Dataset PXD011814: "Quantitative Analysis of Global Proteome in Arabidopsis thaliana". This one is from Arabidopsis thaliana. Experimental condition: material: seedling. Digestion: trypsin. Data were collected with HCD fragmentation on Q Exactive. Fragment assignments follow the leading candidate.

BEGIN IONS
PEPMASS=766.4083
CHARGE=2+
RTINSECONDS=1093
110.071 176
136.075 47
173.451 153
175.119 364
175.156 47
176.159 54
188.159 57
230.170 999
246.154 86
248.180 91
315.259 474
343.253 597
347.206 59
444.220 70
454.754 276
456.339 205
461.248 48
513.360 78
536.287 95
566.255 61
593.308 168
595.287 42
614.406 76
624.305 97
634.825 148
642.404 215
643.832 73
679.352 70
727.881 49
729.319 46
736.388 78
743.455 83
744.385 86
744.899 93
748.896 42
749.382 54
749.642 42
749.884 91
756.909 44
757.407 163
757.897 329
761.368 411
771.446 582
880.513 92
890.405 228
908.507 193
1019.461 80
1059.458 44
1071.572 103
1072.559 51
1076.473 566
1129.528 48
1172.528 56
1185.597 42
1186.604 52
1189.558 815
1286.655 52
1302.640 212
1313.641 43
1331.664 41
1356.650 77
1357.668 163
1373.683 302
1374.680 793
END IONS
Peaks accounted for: 110.071 imm H, 136.075 imm Y, 175.119 y1, 230.170 cleaved tag, 246.154 y2, 315.259 a1, 343.253 b1, 347.206 y3, 444.220 y4-NH3, 454.754 b6++, 456.339 b2, 461.248 y4, 513.360 b3, 536.287 b7++, 593.308 b8++, 595.287 y10++, 614.406 a4, 624.305 y5, 634.825 b9-H2O++, 642.404 b4, 643.832 b9++, 679.352 b10++, 757.407 parent-H2O++, 757.897 parent-NH3++, 761.368 y6, 771.446 b5, 880.513 a6, 890.405 y7, 908.507 b6, 1019.461 y8, 1059.458 y9-NH3, 1071.572 b7, 1076.473 y9, 1172.528 y10-NH3, 1185.597 b8, 1186.604 b8 M+1, 1189.558 y10, 1286.655 b9
Top hit: [TMT6plex]-ILGEEHYNTAR 0.99
Molecular formula: C64[13C]4H107N18[15N]O21 | Bond coverage: 10 of 10 | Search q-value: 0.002 | Specificity: one end was not made by the enzyme | Stretches of unproven order: none